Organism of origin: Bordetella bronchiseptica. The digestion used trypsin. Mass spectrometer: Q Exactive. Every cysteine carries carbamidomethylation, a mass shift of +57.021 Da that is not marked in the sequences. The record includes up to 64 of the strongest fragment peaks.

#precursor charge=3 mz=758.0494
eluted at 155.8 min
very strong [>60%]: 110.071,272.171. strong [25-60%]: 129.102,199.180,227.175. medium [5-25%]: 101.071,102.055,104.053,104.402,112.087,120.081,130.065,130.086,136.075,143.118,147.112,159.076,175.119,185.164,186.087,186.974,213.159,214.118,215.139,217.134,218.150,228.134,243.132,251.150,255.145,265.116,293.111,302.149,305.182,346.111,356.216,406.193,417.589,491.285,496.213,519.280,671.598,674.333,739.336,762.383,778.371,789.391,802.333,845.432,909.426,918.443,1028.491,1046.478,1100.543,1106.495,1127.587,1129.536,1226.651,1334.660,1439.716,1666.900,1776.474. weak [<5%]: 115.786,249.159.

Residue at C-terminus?
Lysine, K.

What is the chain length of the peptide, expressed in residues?
The peptide has 21 residues.

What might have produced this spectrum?
LLEYLHSDGVVHGLDM[Oxidation]ATSAK
Estimated probability: 0.99

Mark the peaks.
147.11: y1+
218.15: y2+
305.18: y3+
739.34: y7+
909.43: y9+
1046.48: y10+
227.18: b2+
356.22: b3+
519.28: b4+
1028.49: b9+
1127.59: b10+
1226.65: b11+
129.10: y1-H2O+
130.09: y1-NH3+
845.43: y9-CH4SO+
1439.72: y15-CH4SO+
199.18: a2+
491.29: a4+
159.08: int SA
215.14: int LE-CO
243.13: int LE
251.15: int LH
265.12: int EY-CO
293.11: int EY
406.19: int LEY
102.06: imm. E
104.05: imm. M
110.07: imm. H
136.08: imm. Y

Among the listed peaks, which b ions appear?
b2, b3, b4, b9, b10 and b11.

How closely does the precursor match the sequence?
Computed m/z 758.0475, giving +2.6 ppm error.